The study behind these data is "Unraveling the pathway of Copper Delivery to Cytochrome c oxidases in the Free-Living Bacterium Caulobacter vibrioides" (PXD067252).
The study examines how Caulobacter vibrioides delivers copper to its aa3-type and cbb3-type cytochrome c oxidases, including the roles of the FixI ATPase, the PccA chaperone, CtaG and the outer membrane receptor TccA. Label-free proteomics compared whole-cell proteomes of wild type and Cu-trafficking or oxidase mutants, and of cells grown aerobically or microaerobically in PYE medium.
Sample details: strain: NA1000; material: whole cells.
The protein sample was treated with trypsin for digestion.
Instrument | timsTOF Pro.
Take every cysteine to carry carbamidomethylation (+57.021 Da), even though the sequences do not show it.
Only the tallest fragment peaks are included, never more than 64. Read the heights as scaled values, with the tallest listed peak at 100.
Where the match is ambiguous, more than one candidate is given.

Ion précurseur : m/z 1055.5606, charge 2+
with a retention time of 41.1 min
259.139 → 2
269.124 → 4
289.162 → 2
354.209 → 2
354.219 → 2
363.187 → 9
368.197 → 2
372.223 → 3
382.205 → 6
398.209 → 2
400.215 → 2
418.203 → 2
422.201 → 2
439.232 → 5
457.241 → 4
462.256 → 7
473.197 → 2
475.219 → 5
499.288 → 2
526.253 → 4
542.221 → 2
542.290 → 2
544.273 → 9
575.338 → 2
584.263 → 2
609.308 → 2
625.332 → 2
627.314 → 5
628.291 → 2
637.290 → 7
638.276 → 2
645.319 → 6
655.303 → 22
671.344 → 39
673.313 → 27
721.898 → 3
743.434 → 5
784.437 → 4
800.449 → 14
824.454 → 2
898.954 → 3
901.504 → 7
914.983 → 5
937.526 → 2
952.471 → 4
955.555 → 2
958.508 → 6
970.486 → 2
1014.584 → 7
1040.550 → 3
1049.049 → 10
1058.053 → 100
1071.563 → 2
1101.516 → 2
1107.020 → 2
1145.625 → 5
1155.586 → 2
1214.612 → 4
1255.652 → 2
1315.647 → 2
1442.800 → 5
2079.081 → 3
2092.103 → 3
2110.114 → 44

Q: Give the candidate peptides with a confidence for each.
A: LSLGGAELTIDGQAIPVGENR (firm)

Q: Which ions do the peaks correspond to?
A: y2 at 289.162, y3 at 418.203, y4 at 475.219, b6 at 499.288, y6 at 671.344, y7 at 784.437, b9-H2O at 824.454, y18 2+ at 898.954, b10-H2O at 937.526, b10 at 955.555, y10 at 1040.550, y11 at 1155.586, b13 at 1255.652, precursor at 2110.114

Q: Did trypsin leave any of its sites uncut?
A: None present.

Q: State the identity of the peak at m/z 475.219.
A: m/z 475.219 is y4: the last 4 residues (GENR), charge 1+.

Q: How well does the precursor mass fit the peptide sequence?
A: The calculated m/z equals 1055.5606; accordingly, the error equals 0.0 ppm.

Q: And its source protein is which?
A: D-galactose 1-dehydrogenase (CCNA_01018, A0A0H3C753), residues 242 to 262.